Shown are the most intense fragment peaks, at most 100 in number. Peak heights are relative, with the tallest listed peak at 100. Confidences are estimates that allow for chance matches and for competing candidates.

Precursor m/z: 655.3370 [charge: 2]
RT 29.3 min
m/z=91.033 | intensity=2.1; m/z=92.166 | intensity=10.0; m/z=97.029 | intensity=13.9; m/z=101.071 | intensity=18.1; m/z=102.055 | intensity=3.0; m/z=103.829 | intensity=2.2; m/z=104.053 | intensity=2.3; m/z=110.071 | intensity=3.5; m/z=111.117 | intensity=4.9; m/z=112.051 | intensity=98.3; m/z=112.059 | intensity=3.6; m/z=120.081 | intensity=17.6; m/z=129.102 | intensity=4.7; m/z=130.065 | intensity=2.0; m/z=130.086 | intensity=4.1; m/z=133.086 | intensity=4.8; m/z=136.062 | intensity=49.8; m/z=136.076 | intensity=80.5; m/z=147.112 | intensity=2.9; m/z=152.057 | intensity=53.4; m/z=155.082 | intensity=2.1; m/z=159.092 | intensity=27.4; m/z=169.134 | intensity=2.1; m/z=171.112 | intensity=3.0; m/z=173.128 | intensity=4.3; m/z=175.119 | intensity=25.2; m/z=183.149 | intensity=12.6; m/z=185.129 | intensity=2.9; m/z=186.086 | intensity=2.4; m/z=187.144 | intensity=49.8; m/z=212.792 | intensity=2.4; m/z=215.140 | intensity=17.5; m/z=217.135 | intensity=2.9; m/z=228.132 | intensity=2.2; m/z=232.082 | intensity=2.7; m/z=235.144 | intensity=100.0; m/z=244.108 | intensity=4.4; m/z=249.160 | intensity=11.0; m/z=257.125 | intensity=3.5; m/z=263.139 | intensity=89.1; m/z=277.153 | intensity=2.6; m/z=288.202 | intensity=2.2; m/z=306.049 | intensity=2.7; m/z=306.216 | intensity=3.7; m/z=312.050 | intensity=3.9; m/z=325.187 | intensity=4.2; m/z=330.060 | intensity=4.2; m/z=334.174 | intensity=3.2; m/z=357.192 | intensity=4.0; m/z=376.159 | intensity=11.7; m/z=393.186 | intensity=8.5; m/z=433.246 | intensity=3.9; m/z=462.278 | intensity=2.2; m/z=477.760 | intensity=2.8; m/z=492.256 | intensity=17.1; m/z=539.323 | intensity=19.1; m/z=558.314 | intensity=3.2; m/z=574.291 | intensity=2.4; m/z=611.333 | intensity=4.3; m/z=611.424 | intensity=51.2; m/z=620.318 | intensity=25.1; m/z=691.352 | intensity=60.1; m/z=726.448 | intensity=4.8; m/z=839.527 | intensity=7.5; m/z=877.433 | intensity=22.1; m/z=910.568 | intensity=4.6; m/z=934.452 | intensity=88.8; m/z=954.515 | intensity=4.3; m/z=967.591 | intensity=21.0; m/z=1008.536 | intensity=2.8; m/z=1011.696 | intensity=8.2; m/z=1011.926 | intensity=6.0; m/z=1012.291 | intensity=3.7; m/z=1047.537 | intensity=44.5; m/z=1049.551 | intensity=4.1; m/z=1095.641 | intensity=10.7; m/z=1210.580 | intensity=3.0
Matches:
* VYLGWAQVW[Dioxidation]R, fairly high, 90%
Modified residues: dioxidation on W9
Chemical formula: C63H88N16O15
Calculated monoisotopic mass: 1308.6615 Da
Precursor error: -1.6 ppm
Explained intensity: 53%
Bond coverage: 8 of 9
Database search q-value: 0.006
Source protein: Zinc metalloprotease (CCNA_03619, A0A0H3CCN8)
Residues: 640-649
Precursor neutral mass: 1308.659 Da
Matched peaks: y1 175.119 | y2 393.186 | y3 492.256 | y4 620.318 | y5 691.352 | y6 877.433 | y7 934.452 | y8 1047.537 | b2 263.139 | b4 433.246 | y2-NH3 376.159 | a2 235.144 | internal LG 171.112 | internal GW 244.108 | internal YL-CO 249.160 | internal YL 277.153 | internal YLG 334.174 | internal LGW 357.192 | imm Q 101.071 | imm Y 136.076 | imm W 159.092

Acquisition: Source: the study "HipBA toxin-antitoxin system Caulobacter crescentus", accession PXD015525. Sample species: Caulobacter vibrioides NA1000. The sample: strain: NA1000; material: cells; genotype: wild type; time: exponential phase; medium: PYE; extract: SCX fraction, IMAC phosphopeptide enrichment. Digestion protease: trypsin. Spectra were recorded on Q Exactive using HCD fragmentation.